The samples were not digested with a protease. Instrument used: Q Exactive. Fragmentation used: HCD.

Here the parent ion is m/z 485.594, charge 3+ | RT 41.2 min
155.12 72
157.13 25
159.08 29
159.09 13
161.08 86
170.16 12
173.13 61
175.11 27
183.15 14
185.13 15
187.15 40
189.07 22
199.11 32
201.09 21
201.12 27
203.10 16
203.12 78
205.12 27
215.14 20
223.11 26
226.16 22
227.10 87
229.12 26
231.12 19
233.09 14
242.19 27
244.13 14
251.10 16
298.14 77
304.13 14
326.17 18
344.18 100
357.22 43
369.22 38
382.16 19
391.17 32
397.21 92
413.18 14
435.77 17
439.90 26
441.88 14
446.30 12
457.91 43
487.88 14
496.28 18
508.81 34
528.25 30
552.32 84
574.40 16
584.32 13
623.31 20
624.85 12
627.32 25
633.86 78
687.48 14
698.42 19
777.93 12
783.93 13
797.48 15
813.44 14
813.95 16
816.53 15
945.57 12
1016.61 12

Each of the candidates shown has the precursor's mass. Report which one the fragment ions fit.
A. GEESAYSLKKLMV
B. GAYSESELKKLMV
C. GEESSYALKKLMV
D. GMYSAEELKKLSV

It is D, GMYSAEELKKLSV. Matched fragment ions of the b and y series: 0 for A, 0 for B, 0 for C and 11 for D.

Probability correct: 0.99
Annotation:
  161.08 a2
  189.07 b2
  205.12 y2
  215.14 y4-NH3++
  446.30 y4
  508.81 y9++
  552.32 y10++
  574.40 y5
  624.85 y11-H2O++
  633.86 y11++
  687.48 y6
  816.53 y7
  945.57 y8
  1016.61 y9